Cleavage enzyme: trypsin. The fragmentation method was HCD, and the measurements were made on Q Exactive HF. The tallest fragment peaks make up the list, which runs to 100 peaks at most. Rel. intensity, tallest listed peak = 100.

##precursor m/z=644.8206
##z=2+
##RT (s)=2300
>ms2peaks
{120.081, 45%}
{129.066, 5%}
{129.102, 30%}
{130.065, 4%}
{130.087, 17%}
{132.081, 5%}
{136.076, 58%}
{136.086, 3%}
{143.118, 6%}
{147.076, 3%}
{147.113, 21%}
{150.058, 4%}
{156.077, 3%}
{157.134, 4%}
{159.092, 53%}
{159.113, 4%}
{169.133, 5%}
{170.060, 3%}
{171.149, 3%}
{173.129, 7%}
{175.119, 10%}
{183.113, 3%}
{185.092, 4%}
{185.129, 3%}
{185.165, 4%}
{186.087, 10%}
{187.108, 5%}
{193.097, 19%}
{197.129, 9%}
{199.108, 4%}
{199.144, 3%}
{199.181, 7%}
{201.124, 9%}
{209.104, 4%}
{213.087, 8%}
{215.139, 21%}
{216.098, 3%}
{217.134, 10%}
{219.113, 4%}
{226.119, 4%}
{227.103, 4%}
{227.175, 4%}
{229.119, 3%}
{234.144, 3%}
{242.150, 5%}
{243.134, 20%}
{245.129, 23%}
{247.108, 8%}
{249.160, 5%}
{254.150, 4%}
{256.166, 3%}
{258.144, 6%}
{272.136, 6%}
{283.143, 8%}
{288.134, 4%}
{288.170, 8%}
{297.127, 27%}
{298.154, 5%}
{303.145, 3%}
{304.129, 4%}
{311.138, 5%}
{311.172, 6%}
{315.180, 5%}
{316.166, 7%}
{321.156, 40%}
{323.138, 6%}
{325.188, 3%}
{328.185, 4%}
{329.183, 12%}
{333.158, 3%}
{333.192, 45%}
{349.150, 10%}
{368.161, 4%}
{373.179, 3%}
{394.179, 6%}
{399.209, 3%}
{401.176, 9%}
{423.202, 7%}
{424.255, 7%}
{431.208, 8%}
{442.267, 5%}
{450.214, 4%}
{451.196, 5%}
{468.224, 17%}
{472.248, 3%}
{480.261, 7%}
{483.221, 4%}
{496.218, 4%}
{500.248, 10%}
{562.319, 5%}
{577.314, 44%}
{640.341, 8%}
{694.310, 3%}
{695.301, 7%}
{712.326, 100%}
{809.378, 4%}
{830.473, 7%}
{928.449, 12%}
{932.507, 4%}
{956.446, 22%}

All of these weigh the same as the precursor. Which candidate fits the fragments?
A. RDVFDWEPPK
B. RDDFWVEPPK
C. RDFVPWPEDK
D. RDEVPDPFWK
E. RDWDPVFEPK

Final answer: D, RDEVPDPFWK.

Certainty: near certain
Peak annotations: 120.081 [imm. F]; 129.102 [y1-H2O]; 130.087 [y1-NH3]; 147.113 [y1]; 159.092 [imm. W]; 272.136 [b2]; 315.180 [y2-H2O]; 316.166 [y2-NH3]; 333.192 [y2]; 373.179 [a3]; 401.176 [b3]; 431.208 [internal PFW]; 480.261 [y3]; 483.221 [b4-NH3]; 500.248 [b4]; 577.314 [y4]; 694.310 [b6-H2O]; 695.301 [b6-NH3]; 712.326 [b6]; 809.378 [b7]; 928.449 [a8]; 956.446 [b8]